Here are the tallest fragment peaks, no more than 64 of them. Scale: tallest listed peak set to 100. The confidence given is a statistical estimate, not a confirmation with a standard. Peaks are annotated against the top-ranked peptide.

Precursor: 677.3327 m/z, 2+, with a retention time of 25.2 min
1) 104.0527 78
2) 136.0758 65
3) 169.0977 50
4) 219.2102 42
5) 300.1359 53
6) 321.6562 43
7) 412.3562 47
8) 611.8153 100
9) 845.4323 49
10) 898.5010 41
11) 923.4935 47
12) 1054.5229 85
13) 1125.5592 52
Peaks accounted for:
923.49,y8
1054.52,y9 +M
1125.56,y10 +A
611.82,y11^2+ +P
300.14,b3 +MPA
169.10,internal PA
104.05,imm M
136.08,imm Y
Best candidate: MPAMGNIYISEK (90%)
PTMs: none; Chemical formula: C59H96N14O18S2; Calculated mass: 1352.6468 Da; Precursor mass error: +3.0 ppm; Intensity explained: 71%; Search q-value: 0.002; Protein match: Trimethylamine methyltransferase (CPZ25_004645, A0A2A5TA80); Position in protein: 90-101; Measured neutral mass: 1352.651 Da; Order not fixed by the main ion series: G5-K12

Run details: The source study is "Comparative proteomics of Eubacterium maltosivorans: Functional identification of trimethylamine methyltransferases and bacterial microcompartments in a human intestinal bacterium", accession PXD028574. Sampled organism(s): Eubacterium maltosivorans. For digestion, trypsin was used. Fragmentation: HCD; instrument: Orbitrap Exploris 480.